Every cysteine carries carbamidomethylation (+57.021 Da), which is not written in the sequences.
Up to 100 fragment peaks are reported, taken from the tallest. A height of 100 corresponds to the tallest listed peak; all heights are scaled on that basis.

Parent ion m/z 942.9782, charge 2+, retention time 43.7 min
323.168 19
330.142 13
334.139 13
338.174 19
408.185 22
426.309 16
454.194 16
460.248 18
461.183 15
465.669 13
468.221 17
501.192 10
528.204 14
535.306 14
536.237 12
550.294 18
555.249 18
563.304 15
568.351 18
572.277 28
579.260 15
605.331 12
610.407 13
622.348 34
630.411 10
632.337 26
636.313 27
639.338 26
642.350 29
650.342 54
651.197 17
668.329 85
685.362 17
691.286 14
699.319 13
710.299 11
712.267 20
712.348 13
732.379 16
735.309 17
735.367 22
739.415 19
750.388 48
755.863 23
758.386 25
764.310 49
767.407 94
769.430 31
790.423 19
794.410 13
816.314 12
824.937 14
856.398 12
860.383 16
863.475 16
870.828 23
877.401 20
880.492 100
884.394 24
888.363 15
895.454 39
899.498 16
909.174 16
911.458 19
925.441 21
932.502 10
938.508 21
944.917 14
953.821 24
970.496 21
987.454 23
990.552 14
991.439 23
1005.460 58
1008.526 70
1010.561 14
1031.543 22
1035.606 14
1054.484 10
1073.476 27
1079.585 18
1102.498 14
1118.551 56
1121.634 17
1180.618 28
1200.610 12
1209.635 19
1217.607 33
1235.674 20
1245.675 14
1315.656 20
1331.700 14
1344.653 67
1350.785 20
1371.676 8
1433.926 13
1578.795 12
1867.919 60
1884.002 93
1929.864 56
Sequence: SNH[Oxidation]VTIVLGAINNTQSNS
Certainty: 70%
Also possible: none
Precursor neutral mass: 1883.942 Da
Peak identities: 536.24 = y5; 764.31 = y7 +NN; 877.40 = y8 +I; 1005.46 = y10 +GA; 1118.55 = y11 +L; 1217.61 = y12 +V; 555.25 = b5; 668.33 = b6 +I; 767.41 = b7 +V; 880.49 = b8 +L; 1121.63 = b11 +GAI; 1235.67 = b12 +N; 1578.80 = b15 +NTQ; 860.38 = y8-NH3; 987.45 = y10-H2O; 750.39 = b7-NH3; 863.48 = b8-NH3; 460.25 = b9-H2O(2+); 990.55 = b10-H2O; 1331.70 = b13-H2O; 739.42 = a7; 330.14 = internal NNT; 468.22 = internal NH[Oxidation]VT

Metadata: Biological source: Flavobacterium johnsoniae. Proteolytic enzyme: trypsin. Data were collected on timsTOF Pro.